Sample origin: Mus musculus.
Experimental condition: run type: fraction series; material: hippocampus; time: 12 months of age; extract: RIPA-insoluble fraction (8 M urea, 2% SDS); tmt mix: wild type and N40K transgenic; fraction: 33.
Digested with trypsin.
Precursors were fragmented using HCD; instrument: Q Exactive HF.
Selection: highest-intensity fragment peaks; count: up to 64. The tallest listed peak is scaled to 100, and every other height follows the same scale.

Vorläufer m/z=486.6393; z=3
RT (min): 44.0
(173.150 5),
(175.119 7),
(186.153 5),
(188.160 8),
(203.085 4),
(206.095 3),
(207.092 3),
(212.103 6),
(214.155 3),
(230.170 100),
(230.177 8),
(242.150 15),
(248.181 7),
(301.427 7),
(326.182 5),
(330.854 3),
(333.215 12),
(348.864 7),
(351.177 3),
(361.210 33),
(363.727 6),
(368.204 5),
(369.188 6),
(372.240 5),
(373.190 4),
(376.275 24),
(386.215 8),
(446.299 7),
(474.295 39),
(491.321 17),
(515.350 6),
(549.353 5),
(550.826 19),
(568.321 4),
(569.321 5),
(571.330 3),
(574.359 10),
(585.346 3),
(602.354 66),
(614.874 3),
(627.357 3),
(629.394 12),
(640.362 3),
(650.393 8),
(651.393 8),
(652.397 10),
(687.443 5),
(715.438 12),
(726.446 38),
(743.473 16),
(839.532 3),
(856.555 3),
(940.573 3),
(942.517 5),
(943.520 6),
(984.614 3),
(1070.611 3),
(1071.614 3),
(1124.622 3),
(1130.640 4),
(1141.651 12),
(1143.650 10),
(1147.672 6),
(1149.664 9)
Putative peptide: (+229.16)-MLQIPNRK(+229.16)
Reliability: 99%
Mods: a TMT 6/10/11-plex tag on the N-terminus and a TMT 6/10/11-plex tag on K8
Formula: C59[13C]8H118N16[15N]2O15S
Monoisotopic mass: 1456.8954 Da
Backbone bonds with an ion: 5 of 7
Source protein: Large ribosomal subunit protein bL17m (Mrpl17, Q9D8P4)
Position in protein: 107-114
Organism: Mus musculus
Measured neutral mass: 1456.896 Da
Order not shown by the fragments: P5-R7
Matched peaks: 230.170 [intact tag] | 602.354 [b3] | 474.295 [b2] | 726.446 [y4-NH3] | 361.210 [b1] | 376.275 [y1] | 743.473 [y4] | 242.150 [internal LQ] | 629.394 [y3-NH3] | 333.215 [a1] | 715.438 [b4] | 574.359 [a3] | 446.299 [a2] | 363.727 [y4-NH3 2+] | 212.103 [internal PN] | 515.350 [y2-NH3] | 687.443 [a4] | 549.353 [y7 2+] | 368.204 [internal PNR] | 372.240 [y4 2+] | 214.155 [internal LQ-CO] | 856.555 [y5] | 984.614 [y6] | 839.532 [y5-NH3]